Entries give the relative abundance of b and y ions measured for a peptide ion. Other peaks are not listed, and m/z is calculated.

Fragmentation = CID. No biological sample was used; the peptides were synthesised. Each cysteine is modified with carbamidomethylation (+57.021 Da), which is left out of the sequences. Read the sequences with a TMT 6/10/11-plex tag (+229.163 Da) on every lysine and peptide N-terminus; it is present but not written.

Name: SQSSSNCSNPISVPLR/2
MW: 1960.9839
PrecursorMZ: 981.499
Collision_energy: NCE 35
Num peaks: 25
317.202 9 b1
385.256 52 y3
445.261 20 b2
484.324 16 y4
532.293 17 b3
571.356 32 y5
619.325 16 b4
684.440 5 y6
706.357 13 b5
781.493 81 y7
820.400 23 b6
895.536 21 y8
1067.463 16 b8
1142.599 17 y10
1181.505 100 b9
1256.642 19 y11
1278.558 9 b10
1343.674 21 y12
1391.642 26 b11
1430.706 23 y13
1478.674 19 b12
1517.738 24 y14
1577.743 18 b13
1645.796 11 y15
1787.880 10 b15

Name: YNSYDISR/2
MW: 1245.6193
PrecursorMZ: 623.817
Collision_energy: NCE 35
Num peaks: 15
175.119 1 y1
245.635 4 y4 2+
262.151 1 y2
375.235 77 y3
393.234 6 b1
490.262 21 y4
507.276 5 b2
594.308 8 b3
653.325 2 y5
740.357 5 y6
757.372 5 b4
854.400 9 y7
872.399 100 b5
985.483 10 b6
1072.515 9 b7

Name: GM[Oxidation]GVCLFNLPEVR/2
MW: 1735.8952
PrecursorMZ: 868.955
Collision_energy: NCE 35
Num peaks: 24
274.187 54 y2
287.192 7 b1
403.230 3 y3
434.227 5 b2
491.249 7 b3
500.283 75 y4
574.300 3 y9 2+
590.317 23 b4
613.367 29 y5
623.834 1 y10 2+
652.345 4 y11 2+
727.410 31 y6
750.348 27 b5
874.478 23 y7
987.562 20 y8
1010.500 23 b7
1124.543 40 b8
1147.593 58 y9
1237.627 100 b9
1246.661 10 y10
1303.683 33 y11
1450.718 7 y12
1463.722 70 b11
1562.791 26 b12

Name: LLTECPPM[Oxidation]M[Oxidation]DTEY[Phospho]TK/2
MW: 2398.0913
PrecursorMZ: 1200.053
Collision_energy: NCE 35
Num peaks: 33
343.254 6 b1
376.276 19 y1
456.338 12 b2
477.323 7 y2
557.386 9 b3
680.274 2 y8 2+
686.429 38 b4
720.353 10 y3
728.801 2 y9 2+
777.327 9 y10 2+
846.459 100 b5
849.396 5 y4
857.342 4 y11 2+
921.864 2 y12 2+
943.512 7 b6
950.443 51 y5
972.387 6 y13 2+
1028.929 9 y14 2+
1040.565 4 b7
1065.470 13 y6
1187.600 5 b8
1212.506 3 y7
1334.636 6 b9
1359.541 5 y8
1449.662 22 b10
1456.594 12 y9
1550.710 3 b11
1553.647 49 y10
1679.753 5 b12
1713.677 4 y11
1842.720 1 y12
1922.782 3 b13
1943.768 6 y13

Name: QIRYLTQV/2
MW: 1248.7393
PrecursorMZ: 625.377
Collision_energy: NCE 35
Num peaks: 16
246.145 2 y2
347.193 3 y3
358.229 11 b1
395.742 4 b4 2+
446.766 1 y7 2+
452.284 9 b5 2+
460.277 1 y4
471.313 10 b2
502.808 17 b6 2+
566.837 100 b7 2+
779.441 7 y6
790.477 3 b4
892.525 12 y7
903.561 9 b5
1004.609 10 b6
1132.668 1 b7

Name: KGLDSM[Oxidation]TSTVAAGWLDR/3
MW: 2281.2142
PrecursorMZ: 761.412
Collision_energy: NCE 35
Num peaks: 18
436.784 100 b4 2+
480.300 12 b5 2+
604.341 6 b7 2+
646.331 19 y5
647.857 12 b8 2+
698.381 12 b9 2+
717.368 25 y6
747.916 12 b10 2+
783.434 12 b11 2+
788.405 31 y7
818.953 12 b12 2+
847.463 12 b13 2+
887.473 12 y8
988.521 12 y9
1054.559 19 b16 2+
1075.553 12 y10
1176.601 6 y11
1410.668 6 y13

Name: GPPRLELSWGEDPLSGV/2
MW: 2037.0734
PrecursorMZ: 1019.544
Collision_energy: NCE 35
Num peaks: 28
472.277 6 y5
540.324 1 b8 2+
587.304 4 y6
633.364 1 b9 2+
637.398 1 b4
661.875 2 b10 2+
726.396 7 b11 2+
750.482 1 b5
773.368 1 y8
779.399 5 y14 2+
783.909 100 b12 2+
827.925 1 y15 2+
832.436 4 b13 2+
876.452 2 y16 2+
879.525 8 b6
888.978 11 b14 2+
932.494 8 b15 2+
959.447 4 y9
961.004 4 b16 2+
992.609 5 b7
1046.479 1 y10
1079.641 3 b8
1159.563 1 y11
1265.720 5 b9
1322.742 1 b10
1451.784 5 b11
1566.811 20 b12
1751.896 2 y16

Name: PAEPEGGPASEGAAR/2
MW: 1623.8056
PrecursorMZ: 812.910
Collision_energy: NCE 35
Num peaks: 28
246.156 3 y2
317.193 5 y3
331.167 8 y7 2+
374.215 13 y4
379.693 5 y8 2+
398.260 28 b2
408.204 5 y9 2+
503.257 8 y5
527.303 59 b3
549.762 5 y12 2+
590.289 28 y6
614.284 13 y13 2+
624.355 10 b4
649.802 5 y14 2+
753.398 95 b5
758.379 21 y8
867.441 13 b7
872.422 38 y10
964.494 5 b8
1035.531 13 b9
1098.517 100 y12
1122.563 8 b10
1227.560 10 y13
1251.605 10 b11
1298.597 5 y14
1308.627 13 b12
1379.664 5 b13
1450.701 10 b14

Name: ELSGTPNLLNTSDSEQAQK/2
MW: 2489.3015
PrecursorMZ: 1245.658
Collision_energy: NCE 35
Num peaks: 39
359.213 6 b1
376.276 10 y1
472.297 14 b2
504.334 12 y2
559.329 20 b3
575.371 14 y3
616.350 17 b4
703.430 20 y4
717.398 58 b5
814.451 6 b6
832.473 7 y5
838.936 2 y13 2+
887.463 4 y14 2+
919.505 100 y6
928.494 19 b7
937.987 2 y15 2+
966.497 1 y16 2+
1010.013 1 y17 2+
1034.532 12 y7
1041.578 33 b8
1066.555 7 y18 2+
1121.564 30 y8
1154.662 41 b9
1222.611 32 y9
1268.705 19 b10
1336.654 53 y10
1369.752 11 b11
1449.738 31 y11
1456.785 6 b12
1562.822 11 y12
1571.811 65 b13
1658.844 5 b14
1676.865 5 y13
1773.918 79 y14
1787.886 10 b15
1874.966 5 y15
1915.945 7 b16
1931.987 6 y16
1986.982 7 b17